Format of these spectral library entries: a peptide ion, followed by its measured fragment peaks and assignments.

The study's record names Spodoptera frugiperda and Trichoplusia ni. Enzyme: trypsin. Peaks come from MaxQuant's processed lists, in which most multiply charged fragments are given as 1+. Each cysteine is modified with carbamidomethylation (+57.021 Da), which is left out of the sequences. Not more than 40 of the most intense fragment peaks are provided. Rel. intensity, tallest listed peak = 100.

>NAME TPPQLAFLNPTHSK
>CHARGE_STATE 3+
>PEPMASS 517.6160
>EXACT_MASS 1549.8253
Product m/z,rel_int,label
773.45,22,
755.41,10,b(7)+
743.37,9,
737.40,11,b(7)-H2O+
683.35,9,y(6)+
654.36,13,internal PPQLAF
608.34,12,b(6)+
590.33,11,b(6)-H2O+
569.30,57,y(5)+
553.37,9,
551.30,11,y(5)-H2O+
507.29,15,internal PPQLA
474.31,11,
395.21,10,
371.20,14,y(3)+
339.20,13,internal PQL
323.17,9,internal PPQ
307.14,10,
261.09,14,
240.13,9,
233.16,9,
233.10,12,
226.12,24,internal PQ
215.14,14,
201.12,14,
199.11,15,b(2)+
197.13,9,
185.16,21,
183.15,10,
183.06,11,
175.12,42,
174.05,10,
171.11,32,a(2)+
156.08,9,
147.11,34,y(1)+
136.08,43,
130.09,22,y(1)-NH3+
129.10,40,y(1)-H2O+
120.08,100,F immonium
110.07,45,H immonium
Confidence: 99%